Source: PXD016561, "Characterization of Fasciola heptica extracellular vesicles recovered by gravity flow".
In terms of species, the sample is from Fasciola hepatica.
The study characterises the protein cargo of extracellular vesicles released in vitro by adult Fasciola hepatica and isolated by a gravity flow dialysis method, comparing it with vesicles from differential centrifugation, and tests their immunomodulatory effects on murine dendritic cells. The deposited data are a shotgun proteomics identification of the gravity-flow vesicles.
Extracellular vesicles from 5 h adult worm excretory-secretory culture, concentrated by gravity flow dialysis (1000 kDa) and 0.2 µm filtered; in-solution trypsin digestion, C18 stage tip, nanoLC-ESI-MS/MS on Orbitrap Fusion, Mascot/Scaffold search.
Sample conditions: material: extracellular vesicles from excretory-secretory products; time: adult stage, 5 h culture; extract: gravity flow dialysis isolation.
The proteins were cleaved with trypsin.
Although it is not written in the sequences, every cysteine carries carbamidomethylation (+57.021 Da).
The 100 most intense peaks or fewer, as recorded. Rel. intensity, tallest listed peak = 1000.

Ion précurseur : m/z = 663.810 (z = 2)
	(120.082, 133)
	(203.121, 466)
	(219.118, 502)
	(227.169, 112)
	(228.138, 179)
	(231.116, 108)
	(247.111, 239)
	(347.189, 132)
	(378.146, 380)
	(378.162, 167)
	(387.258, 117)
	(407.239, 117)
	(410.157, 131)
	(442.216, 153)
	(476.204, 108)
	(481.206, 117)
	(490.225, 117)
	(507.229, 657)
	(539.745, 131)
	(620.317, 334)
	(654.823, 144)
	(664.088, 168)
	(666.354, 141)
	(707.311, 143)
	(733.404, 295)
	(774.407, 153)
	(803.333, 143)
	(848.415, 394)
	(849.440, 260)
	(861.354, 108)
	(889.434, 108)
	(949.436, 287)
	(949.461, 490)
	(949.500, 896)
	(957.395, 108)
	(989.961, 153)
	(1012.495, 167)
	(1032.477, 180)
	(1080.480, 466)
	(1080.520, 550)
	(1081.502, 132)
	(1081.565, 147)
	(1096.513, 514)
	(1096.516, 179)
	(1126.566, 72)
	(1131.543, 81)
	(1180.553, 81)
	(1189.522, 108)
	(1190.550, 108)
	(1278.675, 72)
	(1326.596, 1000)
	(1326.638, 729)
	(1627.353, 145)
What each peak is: 347.189 (y3) | 507.229 (y4) | 620.317 (y5) | 733.404 (y6) | 848.415 (y7) | 949.461 (y8) | 1080.520 (y9) | 247.111 (b2) | 378.146 (b3) | 707.311 (b6) | 219.118 (a2)
Best hit: M[Oxidation]VMTDLLCEAK
Match confidence: 0.70
Other contenders: MVM[Oxidation]TDLLCEAK 0.30
The fragments leave the site open.